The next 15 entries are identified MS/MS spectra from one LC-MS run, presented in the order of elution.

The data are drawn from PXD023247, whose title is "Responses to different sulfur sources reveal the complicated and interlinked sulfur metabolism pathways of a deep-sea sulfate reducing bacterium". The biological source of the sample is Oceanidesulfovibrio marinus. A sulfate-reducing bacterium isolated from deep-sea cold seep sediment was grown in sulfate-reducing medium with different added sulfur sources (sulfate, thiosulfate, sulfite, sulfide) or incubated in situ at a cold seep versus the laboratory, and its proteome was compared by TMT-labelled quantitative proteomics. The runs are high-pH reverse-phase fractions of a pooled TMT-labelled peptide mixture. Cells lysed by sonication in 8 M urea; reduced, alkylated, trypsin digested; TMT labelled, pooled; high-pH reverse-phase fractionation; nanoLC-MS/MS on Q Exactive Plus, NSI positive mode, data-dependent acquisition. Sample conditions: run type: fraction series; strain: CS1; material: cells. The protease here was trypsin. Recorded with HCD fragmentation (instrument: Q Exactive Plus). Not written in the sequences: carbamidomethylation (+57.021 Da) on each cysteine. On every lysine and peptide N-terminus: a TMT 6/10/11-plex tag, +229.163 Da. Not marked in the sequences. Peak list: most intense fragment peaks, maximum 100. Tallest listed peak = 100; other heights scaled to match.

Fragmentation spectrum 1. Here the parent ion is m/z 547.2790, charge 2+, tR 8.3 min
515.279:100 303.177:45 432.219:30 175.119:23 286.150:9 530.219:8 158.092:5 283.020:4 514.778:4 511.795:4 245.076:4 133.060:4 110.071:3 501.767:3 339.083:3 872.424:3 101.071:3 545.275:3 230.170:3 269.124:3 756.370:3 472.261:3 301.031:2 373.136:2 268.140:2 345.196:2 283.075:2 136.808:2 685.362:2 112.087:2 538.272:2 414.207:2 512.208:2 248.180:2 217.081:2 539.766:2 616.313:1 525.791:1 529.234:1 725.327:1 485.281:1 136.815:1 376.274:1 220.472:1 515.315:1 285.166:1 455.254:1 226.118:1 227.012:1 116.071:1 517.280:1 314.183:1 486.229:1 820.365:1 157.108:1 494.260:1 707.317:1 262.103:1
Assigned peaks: 112.087 [R-NH3 immonium] | 157.108 [y1-H2O] | 158.092 [y1-NH3] | 175.119 [y1] | 230.170 [whole tag] | 314.183 [y3-NH3] | 345.196 [b1] | 485.281 [y5-CH4SO] | 515.279 [p-CH4SO++] | 517.280 [a3] | 538.272 [p-H2O++] | 545.275 [b3] | 616.313 [b4] | 685.362 [y7-CH4SO] | 756.370 [b6-CH4SO] | 820.365 [b6]
Assignment: DAEAM(ox)GVR (prob. 0.90)

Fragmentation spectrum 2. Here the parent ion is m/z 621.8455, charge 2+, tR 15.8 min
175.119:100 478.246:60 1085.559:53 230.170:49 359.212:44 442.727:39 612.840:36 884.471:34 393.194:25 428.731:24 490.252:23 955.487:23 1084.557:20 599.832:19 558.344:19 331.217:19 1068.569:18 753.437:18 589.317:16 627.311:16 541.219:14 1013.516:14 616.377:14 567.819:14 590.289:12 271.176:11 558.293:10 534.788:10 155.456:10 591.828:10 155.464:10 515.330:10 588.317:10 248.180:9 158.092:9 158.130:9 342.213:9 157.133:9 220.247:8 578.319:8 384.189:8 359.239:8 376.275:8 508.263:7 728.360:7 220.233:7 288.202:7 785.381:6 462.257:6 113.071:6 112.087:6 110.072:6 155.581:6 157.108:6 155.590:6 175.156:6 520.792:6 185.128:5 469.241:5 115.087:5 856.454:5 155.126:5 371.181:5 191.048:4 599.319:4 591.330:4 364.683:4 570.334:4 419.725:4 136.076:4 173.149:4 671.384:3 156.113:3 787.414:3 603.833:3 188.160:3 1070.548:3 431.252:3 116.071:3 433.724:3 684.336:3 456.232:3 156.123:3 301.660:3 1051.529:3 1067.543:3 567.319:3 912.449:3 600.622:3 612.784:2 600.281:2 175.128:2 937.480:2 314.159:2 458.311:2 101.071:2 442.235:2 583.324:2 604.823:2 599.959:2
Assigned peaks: 110.072 [H immonium] | 112.087 [R-NH3 immonium] | 157.108 [y1-H2O] | 157.133 [internal AI-CO] | 158.092 [y1-NH3] | 175.119 [y1] | 185.128 [internal AI] | 230.170 [whole tag] | 271.176 [y2-NH3] | 288.202 [y2] | 331.217 [a1] | 342.213 [y3-NH3] | 359.212 [b1] | 359.239 [y3] | 364.683 [b4++] | 384.189 [b5-H2O++] | 393.194 [b5++] | 433.724 [b6-H2O++] | 442.727 [b6++] | 458.311 [y4] | 462.257 [a2] | 469.241 [b7-H2O++] | 478.246 [b7++] | 490.252 [b2] | 515.330 [y5] | 534.788 [b8++] | 599.319 [a3] | 612.840 [p-H2O++] | 616.377 [y6] | 627.311 [b3] | 728.360 [b4] | 753.437 [y7] | 785.381 [b5] | 884.471 [y8] | 937.480 [b7-H2O] | 955.487 [b7] | 1068.569 [b8]
Assignment: EMHTGVAIR (prob. 0.99)

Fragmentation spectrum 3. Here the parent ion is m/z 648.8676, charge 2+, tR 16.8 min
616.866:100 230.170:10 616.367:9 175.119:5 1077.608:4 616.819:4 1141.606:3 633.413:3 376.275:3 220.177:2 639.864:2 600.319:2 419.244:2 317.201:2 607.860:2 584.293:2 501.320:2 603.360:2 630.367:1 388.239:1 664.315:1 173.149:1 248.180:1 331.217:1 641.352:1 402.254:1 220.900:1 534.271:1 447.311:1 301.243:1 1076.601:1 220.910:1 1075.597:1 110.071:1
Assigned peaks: 230.170 [whole tag] | 331.217 [b1] | 376.275 [y1] | 402.254 [b2] | 447.311 [y2] | 600.319 [b4-CH4SO] | 616.866 [p-CH4SO++] | 633.413 [y4] | 639.864 [p-H2O++] | 664.315 [b4]
Assignment: TAM(ox)DVSAK (prob. 0.90)

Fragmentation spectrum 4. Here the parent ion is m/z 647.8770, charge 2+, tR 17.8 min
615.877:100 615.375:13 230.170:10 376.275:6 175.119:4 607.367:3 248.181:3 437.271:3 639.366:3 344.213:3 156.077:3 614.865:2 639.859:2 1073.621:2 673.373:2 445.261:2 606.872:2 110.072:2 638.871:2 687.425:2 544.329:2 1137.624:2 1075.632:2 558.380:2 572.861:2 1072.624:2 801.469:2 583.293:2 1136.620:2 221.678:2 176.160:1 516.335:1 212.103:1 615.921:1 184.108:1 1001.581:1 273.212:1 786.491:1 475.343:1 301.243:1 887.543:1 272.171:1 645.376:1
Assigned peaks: 230.170 [whole tag] | 344.213 [b1] | 376.275 [y1] | 445.261 [b2] | 475.343 [y2] | 516.335 [a3] | 544.329 [b3] | 558.380 [y3-CH4SO] | 615.877 [p-CH4SO++] | 638.871 [p-H2O++] | 639.366 [p-NH3++] | 645.376 [a4] | 673.373 [b4] | 687.425 [y4-CH4SO] | 786.491 [y5-CH4SO] | 887.543 [y6-CH4SO]
Assignment: NTVEM(ox)VK (prob. 0.90)

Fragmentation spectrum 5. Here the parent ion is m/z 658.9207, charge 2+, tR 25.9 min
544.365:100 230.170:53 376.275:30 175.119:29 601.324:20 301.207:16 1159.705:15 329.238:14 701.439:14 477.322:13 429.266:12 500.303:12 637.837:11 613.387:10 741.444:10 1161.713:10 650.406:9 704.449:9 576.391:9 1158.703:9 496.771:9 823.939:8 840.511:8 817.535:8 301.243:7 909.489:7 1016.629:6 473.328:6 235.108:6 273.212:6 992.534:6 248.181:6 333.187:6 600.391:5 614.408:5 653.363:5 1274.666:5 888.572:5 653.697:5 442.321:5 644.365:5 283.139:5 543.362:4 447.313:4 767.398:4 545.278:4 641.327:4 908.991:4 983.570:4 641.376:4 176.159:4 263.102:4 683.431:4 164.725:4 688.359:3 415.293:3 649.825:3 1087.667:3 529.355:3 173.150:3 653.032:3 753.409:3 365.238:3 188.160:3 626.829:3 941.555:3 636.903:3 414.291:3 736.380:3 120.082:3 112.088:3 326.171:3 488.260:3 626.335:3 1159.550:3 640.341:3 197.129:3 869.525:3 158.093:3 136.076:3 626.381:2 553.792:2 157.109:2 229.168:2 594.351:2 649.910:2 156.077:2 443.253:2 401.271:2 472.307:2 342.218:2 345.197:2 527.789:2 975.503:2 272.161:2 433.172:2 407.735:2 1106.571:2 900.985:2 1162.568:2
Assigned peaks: 230.170 [whole tag] | 273.212 [a1] | 301.207 [b1] | 376.275 [y1] | 401.271 [a2] | 429.266 [b2] | 472.307 [a3] | 477.322 [y2] | 500.303 [b3] | 576.391 [y3] | 613.387 [b4] | 649.910 [p-H2O++] | 650.406 [p-NH3++] | 704.449 [y4] | 741.444 [b5] | 817.535 [y5] | 840.511 [b6] | 888.572 [y6] | 941.555 [b7] | 1016.629 [y7]
Assignment: AQALQVTK (prob. 0.99)

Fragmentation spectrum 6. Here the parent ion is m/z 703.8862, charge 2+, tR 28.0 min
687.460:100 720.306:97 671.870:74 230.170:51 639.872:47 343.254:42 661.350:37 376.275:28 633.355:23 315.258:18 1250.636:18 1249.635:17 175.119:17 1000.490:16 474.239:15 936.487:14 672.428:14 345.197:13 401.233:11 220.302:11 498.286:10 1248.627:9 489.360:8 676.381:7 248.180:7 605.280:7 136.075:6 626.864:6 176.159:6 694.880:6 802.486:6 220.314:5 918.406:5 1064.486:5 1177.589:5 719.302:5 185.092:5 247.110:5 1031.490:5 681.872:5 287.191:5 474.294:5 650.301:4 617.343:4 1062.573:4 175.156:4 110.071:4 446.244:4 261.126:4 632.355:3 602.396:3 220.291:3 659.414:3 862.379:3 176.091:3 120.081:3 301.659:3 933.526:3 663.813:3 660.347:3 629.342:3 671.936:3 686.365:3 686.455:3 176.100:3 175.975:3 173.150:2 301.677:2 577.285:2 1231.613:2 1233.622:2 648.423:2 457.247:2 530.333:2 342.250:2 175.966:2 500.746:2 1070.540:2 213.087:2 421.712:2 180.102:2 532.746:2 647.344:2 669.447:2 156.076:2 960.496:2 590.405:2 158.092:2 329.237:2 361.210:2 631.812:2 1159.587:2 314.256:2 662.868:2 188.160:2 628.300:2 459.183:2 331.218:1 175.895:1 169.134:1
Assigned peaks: 230.170 [whole tag] | 345.197 [b1] | 376.275 [y1] | 446.244 [a2] | 474.239 [b2] | 489.360 [y2] | 577.285 [a3] | 590.405 [y3] | 605.280 [b3] | 669.447 [y4-H2O] | 687.460 [y4] | 694.880 [p-H2O++] | 720.306 [b4] | 802.486 [y5] | 918.406 [b6] | 933.526 [y6] | 1031.490 [b7] | 1062.573 [y7]
Assignment: DEMDPTLK (prob. 0.99)

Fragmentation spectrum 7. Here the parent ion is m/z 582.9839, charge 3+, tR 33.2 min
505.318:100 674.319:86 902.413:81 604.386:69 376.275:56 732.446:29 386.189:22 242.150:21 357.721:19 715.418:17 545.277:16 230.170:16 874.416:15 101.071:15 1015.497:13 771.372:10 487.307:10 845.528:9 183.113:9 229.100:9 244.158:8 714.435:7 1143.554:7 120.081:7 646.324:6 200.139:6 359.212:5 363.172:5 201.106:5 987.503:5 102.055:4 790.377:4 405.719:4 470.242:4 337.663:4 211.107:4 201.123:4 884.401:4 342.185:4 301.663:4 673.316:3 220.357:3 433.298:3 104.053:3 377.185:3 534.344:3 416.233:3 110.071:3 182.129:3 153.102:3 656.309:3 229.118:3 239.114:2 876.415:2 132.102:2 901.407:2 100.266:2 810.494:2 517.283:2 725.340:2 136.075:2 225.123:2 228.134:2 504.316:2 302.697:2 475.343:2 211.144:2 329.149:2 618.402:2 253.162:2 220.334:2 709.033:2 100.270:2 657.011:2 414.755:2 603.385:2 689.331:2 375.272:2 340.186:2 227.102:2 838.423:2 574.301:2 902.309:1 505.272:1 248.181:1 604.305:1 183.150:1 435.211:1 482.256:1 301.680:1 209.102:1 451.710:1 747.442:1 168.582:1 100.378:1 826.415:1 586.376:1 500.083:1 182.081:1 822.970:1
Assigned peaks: 101.071 [Q immonium] | 102.055 [E immonium] | 104.053 [M immonium] | 200.139 [internal QV-CO] | 201.106 [internal PM-CO] | 201.123 [internal VE-CO] | 211.107 [internal VE-H2O] | 227.102 [internal EP] | 228.134 [internal QV] | 229.100 [internal PM] | 229.118 [internal VE] | 230.170 [whole tag] | 242.150 [internal LQ] | 244.158 [y2-H2O++] | 253.162 [y2++] | 302.697 [y3++] | 342.185 [internal PML] | 357.721 [y4-H2O++] | 359.212 [b1] | 376.275 [y1] | 414.755 [y5-NH3++] | 416.233 [b2] | 470.242 [internal PMLQ] | 487.307 [y2-H2O] | 505.318 [y2] | 517.283 [a3] | 545.277 [b3] | 586.376 [y3-H2O] | 604.386 [y3] | 646.324 [a4] | 656.309 [b4-H2O] | 674.319 [b4] | 714.435 [y4-H2O] | 715.418 [y4-NH3] | 732.446 [y4] | 771.372 [b5] | 845.528 [y5] | 874.416 [a6] | 884.401 [b6-H2O] | 902.413 [b6] | 987.503 [a7] | 1015.497 [b7] | 1143.554 [b8]
Assignment: EGEEPMLQVEK (prob. 0.99)

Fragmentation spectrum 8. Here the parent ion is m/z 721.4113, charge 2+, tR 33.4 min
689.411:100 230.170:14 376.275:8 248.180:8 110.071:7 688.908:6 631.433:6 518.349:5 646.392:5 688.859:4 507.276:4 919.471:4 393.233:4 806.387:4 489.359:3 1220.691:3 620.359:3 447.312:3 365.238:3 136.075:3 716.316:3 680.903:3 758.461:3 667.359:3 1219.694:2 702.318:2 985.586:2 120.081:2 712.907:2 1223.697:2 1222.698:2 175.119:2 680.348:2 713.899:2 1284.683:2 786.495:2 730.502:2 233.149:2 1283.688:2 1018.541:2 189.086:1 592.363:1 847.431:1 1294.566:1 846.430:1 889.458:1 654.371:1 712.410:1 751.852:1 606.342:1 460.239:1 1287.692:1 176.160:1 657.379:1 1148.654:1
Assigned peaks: 136.075 [Y immonium] | 230.170 [whole tag] | 365.238 [a1] | 376.275 [y1] | 393.233 [b1] | 489.359 [y2] | 507.276 [b2] | 592.363 [a3] | 620.359 [b3] | 689.411 [p-CH4SO++] | 712.410 [p-H2O++] | 712.907 [p-H2O++ 13C] | 758.461 [y5-CH4SO] | 889.458 [b6-CH4SO] | 985.586 [y7-CH4SO]
Assignment: YNLGM(ox)ELK (prob. 0.90)

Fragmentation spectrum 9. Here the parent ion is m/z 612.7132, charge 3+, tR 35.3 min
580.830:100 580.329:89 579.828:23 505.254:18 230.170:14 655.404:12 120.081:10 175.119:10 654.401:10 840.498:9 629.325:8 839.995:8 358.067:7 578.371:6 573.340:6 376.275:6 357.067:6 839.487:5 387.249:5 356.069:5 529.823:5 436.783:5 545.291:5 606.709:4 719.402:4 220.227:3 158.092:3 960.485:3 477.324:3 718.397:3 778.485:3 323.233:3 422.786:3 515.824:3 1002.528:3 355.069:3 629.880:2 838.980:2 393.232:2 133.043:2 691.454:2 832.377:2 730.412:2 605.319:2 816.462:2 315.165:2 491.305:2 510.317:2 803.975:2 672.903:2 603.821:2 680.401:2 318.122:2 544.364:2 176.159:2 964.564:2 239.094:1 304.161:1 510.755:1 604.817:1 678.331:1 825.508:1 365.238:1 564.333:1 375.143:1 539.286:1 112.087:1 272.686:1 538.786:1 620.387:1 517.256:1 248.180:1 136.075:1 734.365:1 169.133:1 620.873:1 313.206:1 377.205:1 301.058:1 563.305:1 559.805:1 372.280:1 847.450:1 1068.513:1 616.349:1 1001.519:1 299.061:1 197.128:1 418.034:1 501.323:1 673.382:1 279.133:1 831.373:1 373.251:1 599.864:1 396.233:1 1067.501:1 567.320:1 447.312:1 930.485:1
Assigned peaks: 230.170 [whole tag] | 376.275 [y1] | 387.249 [b3++] | 436.783 [b4++] | 477.324 [y2] | 529.823 [b5++] | 564.333 [b6-H2O++] | 573.340 [b6++] | 578.371 [y3] | 606.709 [p-H2O+++] | 616.349 [y9-H2O++] | 620.873 [b7-H2O++] | 629.880 [b7++] | 680.401 [b8++] | 691.454 [y4] | 778.485 [y5] | 964.564 [y6]
Assignment: KGEVWSLTTK (prob. 0.90)

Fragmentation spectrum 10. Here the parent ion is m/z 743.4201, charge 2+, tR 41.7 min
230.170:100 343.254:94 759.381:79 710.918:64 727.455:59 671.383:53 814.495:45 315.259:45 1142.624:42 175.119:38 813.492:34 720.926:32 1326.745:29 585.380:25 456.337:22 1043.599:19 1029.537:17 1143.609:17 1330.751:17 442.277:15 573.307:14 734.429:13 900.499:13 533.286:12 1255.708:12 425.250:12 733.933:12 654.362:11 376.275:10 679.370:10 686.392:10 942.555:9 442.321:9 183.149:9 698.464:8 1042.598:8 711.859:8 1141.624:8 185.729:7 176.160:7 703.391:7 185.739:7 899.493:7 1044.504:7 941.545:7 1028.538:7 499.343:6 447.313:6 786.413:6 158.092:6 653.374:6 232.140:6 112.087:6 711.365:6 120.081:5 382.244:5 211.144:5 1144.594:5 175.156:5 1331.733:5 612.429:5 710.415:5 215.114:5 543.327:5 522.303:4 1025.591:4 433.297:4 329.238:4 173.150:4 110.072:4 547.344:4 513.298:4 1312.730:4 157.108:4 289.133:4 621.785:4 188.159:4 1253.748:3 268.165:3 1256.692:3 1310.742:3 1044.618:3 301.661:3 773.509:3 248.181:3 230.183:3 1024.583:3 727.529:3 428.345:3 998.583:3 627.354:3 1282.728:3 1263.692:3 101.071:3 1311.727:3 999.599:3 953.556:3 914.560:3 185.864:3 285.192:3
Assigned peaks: 112.087 [R-NH3 immonium] | 157.108 [y1-H2O] | 158.092 [y1-NH3] | 175.119 [y1] | 230.170 [whole tag] | 289.133 [y2-NH3] | 315.259 [a1] | 343.254 [b1] | 442.321 [b2] | 499.343 [b3] | 533.286 [y5] | 612.429 [b4] | 727.455 [b5] | 759.381 [y7] | 953.556 [b7] | 1024.583 [b8] | 1044.504 [y10] | 1311.727 [b11] | 1312.730 [b11 13C]
Assignment: IVGIDPEAGVMR (prob. 0.99)
Looks chimeric with: IIEIDQTPIGR, 2+, precursor 742.44. Ions: 232.140 [y2] | 442.277 [y4] | 456.337 [b2] | 543.327 [y5] | 585.380 [b3] | 671.383 [y6] | 698.464 [b4] | 786.413 [y7] | 813.492 [b5] | 899.493 [y8] | 941.545 [b6] | 1028.538 [y9] | 1042.598 [b7] | 1141.624 [y10]

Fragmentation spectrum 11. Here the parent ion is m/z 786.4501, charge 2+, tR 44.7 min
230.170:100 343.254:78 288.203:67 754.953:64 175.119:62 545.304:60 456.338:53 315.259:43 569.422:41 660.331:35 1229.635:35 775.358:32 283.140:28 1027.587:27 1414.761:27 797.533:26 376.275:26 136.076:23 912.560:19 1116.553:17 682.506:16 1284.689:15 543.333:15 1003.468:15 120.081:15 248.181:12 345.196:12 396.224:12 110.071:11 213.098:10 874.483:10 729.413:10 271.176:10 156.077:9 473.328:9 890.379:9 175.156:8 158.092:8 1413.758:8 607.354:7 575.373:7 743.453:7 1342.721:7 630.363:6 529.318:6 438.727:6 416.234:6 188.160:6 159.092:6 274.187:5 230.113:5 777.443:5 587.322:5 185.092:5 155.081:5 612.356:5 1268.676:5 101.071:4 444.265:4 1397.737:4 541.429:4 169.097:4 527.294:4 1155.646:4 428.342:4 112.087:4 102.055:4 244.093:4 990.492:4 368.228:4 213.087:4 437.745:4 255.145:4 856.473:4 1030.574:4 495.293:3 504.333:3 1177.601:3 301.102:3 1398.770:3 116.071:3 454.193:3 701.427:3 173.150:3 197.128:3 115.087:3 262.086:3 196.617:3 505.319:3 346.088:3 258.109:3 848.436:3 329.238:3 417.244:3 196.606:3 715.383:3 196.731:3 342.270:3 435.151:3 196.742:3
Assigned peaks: 101.071 [Q immonium] | 102.055 [E immonium] | 112.087 [R-NH3 immonium] | 158.092 [y1-NH3] | 175.119 [y1] | 230.113 [internal QE-CO] | 230.170 [whole tag] | 244.093 [internal DQ] | 258.109 [internal QE] | 271.176 [y2-NH3] | 288.203 [y2] | 315.259 [a1] | 343.254 [b1] | 346.088 [internal DDD] | 417.244 [y3] | 428.342 [a2] | 456.338 [b2] | 527.294 [y4-H2O] | 541.429 [a3] | 545.304 [y4] | 569.422 [b3] | 660.331 [y5] | 682.506 [b4] | 775.358 [y6] | 777.443 [p-H2O++] | 797.533 [b5] | 890.379 [y7] | 912.560 [b6] | 1003.468 [y8] | 1027.587 [b7] | 1116.553 [y9] | 1155.646 [b8] | 1229.635 [y10] | 1284.689 [b9]
Assignment: ILIIDDDQEIR (prob. 0.99)

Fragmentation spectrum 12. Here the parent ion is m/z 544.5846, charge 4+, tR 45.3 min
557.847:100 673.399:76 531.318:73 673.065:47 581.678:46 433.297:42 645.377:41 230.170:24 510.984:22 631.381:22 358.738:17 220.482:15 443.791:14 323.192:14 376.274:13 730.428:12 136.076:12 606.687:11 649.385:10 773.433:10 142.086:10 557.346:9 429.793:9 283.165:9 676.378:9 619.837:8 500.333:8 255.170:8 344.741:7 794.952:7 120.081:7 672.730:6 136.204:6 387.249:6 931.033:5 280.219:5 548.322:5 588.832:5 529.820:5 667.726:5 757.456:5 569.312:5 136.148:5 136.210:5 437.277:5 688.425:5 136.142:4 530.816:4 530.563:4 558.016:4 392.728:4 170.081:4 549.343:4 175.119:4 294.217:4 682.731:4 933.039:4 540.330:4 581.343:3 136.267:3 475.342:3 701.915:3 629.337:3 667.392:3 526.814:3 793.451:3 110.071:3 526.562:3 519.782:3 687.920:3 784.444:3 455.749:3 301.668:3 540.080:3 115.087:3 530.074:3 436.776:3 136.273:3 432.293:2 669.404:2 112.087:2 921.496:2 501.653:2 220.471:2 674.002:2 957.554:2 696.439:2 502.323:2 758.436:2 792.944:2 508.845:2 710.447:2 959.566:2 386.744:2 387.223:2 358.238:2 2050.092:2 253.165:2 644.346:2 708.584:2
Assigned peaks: 112.087 [R-NH3 immonium] | 120.081 [F immonium] | 230.170 [whole tag] | 294.217 [b1++] | 323.192 [y4++] | 358.738 [b2++] | 376.274 [y1] | 387.249 [b3++] | 392.728 [y5-NH3++] | 433.297 [y2] | 443.791 [b4++] | 500.333 [b5++] | 510.984 [b9+++] | 531.318 [y7++] | 540.080 [p-H2O++++] | 540.330 [p-NH3++++] | 548.322 [y3] | 557.847 [b6++] | 581.678 [b11+++] | 588.832 [y8++] | 631.381 [b7++] | 645.377 [y4] | 687.920 [b8++] | 688.425 [b8++ 13C] | 701.915 [y10++] | 730.428 [y11++] | 757.456 [b9-NH3++] | 784.444 [y5-NH3] | 794.952 [y12++]
Assignment: KEGILDFLRPDGK (prob. 0.99)

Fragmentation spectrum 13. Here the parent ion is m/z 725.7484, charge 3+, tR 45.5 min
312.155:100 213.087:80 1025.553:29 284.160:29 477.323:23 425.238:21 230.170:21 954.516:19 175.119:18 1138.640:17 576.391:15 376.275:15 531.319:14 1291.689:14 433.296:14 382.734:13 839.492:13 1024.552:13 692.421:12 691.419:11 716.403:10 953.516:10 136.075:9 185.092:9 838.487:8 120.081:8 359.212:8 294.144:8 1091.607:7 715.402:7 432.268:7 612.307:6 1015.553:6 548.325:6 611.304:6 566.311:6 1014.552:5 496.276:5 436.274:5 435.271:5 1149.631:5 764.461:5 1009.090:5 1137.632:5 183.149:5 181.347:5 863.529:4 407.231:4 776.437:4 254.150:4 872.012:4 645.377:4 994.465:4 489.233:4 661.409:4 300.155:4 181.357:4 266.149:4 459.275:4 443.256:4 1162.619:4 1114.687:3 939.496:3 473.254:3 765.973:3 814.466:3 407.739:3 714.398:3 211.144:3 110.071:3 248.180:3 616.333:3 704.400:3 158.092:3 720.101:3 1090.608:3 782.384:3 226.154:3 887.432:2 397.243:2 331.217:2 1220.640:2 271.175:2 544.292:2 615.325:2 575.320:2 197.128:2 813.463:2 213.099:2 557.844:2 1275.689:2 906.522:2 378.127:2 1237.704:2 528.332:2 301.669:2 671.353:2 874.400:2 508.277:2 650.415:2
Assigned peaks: 110.071 [H immonium] | 136.075 [Y immonium] | 230.170 [whole tag] | 266.149 [y3-NH3++] | 376.275 [y1] | 382.734 [b5++] | 432.268 [b6++] | 433.296 [y2] | 548.325 [y3] | 566.311 [y8-H2O++] | 575.320 [y8++] | 650.415 [b4] | 661.409 [y4] | 764.461 [b5] | 776.437 [y5] | 863.529 [b6] | 939.496 [y6] | 1149.631 [y8]
Assignment: HVLANVYPLYDLDGK (prob. 0.90)
Looks chimeric with: ENAAVVAEFLR, 2+, precursor 724.41. Ions: 175.119 [y1] | 435.271 [y3] | 473.254 [b2] | 544.292 [b3] | 615.325 [b4] | 714.398 [b5] | 813.463 [b6]

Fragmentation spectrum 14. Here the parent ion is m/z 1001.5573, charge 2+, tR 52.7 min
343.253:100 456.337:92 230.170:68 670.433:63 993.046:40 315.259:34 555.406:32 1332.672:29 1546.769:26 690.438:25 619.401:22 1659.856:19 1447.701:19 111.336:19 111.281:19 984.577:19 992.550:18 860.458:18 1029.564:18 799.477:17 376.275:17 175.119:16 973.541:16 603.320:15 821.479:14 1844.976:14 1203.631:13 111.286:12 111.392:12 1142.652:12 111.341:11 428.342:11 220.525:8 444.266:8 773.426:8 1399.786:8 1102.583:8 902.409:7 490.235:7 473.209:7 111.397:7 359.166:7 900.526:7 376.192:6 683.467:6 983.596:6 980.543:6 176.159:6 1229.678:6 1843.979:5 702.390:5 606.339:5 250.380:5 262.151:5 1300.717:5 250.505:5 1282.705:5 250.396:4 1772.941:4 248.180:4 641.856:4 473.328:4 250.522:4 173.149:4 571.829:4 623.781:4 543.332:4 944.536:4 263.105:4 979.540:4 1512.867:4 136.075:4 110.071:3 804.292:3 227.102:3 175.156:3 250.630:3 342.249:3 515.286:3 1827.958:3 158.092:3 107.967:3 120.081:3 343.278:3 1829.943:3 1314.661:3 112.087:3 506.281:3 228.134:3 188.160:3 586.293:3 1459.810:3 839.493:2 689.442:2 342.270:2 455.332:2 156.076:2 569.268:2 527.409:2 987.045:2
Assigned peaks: 112.087 [R-NH3 immonium] | 158.092 [y1-NH3] | 175.119 [y1] | 228.134 [internal LN] | 230.170 [whole tag] | 262.151 [y2] | 315.259 [a1] | 343.253 [b1] | 359.166 [y3-NH3] | 376.192 [y3] | 428.342 [a2] | 456.337 [b2] | 473.209 [y4-NH3] | 490.235 [y4] | 527.409 [a3] | 555.406 [b3] | 586.293 [y5-NH3] | 603.320 [y5] | 670.433 [b4] | 702.390 [y6] | 773.426 [y7] | 799.477 [b5] | 860.458 [y8] | 900.526 [b6] | 973.541 [y9] | 992.550 [p-H2O++] | 993.046 [p-NH3++] | 1029.564 [b7] | 1102.583 [y10] | 1142.652 [b8] | 1203.631 [y11] | 1229.678 [b9] | 1282.705 [b10-H2O] | 1300.717 [b10] | 1314.661 [y12-H2O] | 1332.672 [y12] | 1399.786 [b11] | 1447.701 [y13] | 1512.867 [b12] | 1546.769 [y14] | 1659.856 [y15]
Assignment: LIVDETEISAVLNNSR (prob. 0.99)

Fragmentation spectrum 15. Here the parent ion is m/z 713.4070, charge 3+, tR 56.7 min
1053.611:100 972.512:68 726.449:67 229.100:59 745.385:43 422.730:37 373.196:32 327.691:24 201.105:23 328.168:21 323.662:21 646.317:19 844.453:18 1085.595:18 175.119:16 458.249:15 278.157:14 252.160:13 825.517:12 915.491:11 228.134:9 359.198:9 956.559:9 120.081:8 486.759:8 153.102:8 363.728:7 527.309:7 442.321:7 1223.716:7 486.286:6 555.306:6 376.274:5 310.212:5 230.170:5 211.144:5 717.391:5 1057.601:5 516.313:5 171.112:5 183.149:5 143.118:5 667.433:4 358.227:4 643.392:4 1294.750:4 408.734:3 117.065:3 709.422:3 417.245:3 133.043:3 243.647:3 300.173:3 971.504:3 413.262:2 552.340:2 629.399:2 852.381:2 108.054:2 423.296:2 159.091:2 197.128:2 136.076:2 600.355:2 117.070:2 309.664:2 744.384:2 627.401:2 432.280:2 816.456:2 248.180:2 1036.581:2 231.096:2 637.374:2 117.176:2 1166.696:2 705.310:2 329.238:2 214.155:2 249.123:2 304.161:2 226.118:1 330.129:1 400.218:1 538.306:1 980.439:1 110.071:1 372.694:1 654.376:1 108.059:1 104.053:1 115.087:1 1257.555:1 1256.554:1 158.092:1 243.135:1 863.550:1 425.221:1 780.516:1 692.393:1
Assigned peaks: 104.053 [M immonium] | 133.043 [C(cam) immonium] | 143.118 [internal VA-CO] | 158.092 [y1-NH3] | 171.112 [internal VA] | 175.119 [y1] | 183.149 [internal LP-CO] | 197.128 [internal VP] | 201.105 [internal PM-CO] | 211.144 [internal LP] | 228.134 [internal VAG] | 229.100 [internal PM] | 230.170 [whole tag] | 243.135 [internal LE] | 304.161 [y2] | 310.212 [internal VPI] | 328.168 [internal PMV] | 358.227 [b1] | 363.728 [y6++] | 400.218 [y3-NH3] | 413.262 [y7++] | 417.245 [y3] | 423.296 [internal PIVL] | 425.221 [internal PMVP] | 486.286 [b2] | 516.313 [y4] | 527.309 [y9++] | 538.306 [internal PMVPI] | 552.340 [internal PIVLE] | 629.399 [y5] | 637.374 [internal PMVPIV] | 646.317 [b3] | 709.422 [y6-NH3] | 717.391 [a4] | 726.449 [y6] | 745.385 [b4] | 816.456 [a5] | 825.517 [y7] | 844.453 [b5] | 915.491 [b6] | 956.559 [y8] | 972.512 [b7] | 1036.581 [y9-NH3] | 1053.611 [y9] | 1057.601 [a8] | 1085.595 [b8] | 1166.696 [y10] | 1223.716 [y11] | 1294.750 [y12]
Assignment: QQCVVAGLPMVPIVLER (prob. 0.99)